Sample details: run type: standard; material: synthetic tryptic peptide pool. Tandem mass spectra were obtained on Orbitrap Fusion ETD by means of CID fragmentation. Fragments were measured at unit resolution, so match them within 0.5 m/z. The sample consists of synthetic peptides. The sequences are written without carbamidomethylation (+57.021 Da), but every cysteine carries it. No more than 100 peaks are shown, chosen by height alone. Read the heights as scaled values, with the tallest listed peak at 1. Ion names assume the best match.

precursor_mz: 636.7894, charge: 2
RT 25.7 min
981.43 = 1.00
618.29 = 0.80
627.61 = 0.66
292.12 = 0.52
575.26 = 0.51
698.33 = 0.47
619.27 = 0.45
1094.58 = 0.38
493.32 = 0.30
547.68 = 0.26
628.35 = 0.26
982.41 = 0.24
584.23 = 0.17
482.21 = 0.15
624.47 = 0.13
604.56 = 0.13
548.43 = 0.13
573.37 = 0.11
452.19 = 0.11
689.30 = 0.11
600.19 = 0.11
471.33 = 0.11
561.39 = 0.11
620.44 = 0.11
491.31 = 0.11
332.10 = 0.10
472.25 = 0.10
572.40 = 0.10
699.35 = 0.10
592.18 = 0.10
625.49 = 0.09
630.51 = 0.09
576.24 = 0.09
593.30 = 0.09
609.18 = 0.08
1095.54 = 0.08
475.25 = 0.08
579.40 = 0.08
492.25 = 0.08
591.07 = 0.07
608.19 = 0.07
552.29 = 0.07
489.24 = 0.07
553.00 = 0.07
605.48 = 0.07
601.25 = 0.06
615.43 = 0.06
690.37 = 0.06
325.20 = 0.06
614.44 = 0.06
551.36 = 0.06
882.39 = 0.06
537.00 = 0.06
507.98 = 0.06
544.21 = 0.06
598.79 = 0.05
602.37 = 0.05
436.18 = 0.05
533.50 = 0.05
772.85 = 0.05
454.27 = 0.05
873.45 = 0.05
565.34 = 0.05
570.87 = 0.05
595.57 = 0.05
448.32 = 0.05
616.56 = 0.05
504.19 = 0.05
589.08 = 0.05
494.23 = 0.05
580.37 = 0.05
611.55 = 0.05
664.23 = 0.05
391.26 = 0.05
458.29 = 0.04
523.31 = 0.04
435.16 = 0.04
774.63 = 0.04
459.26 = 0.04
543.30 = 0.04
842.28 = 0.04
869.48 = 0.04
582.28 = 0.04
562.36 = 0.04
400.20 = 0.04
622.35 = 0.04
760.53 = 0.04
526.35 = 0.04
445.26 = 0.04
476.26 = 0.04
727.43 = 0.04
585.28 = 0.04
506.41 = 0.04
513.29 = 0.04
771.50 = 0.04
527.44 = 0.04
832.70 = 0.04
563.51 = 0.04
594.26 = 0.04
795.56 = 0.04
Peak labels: y2 = 292.12; y3 = 391.26; b9^2+ = 491.31; b4 = 513.29; y5 = 575.26; y5 13C = 576.24; b5 = 584.23; b5 13C = 585.28; p-H2O^2+ = 627.61; y6 = 689.30; y6 13C = 690.37; b6 = 698.33; b6 13C = 699.35; b8 = 882.39; b9 = 981.43; b9 13C = 982.41; b10 = 1094.58; b10 13C = 1095.54
Proposed peptide: HEM(ox)VANPSVLC (50%) or HEM(ox)VANPSVIC (50%)
Measured neutral mass: 1271.564 Da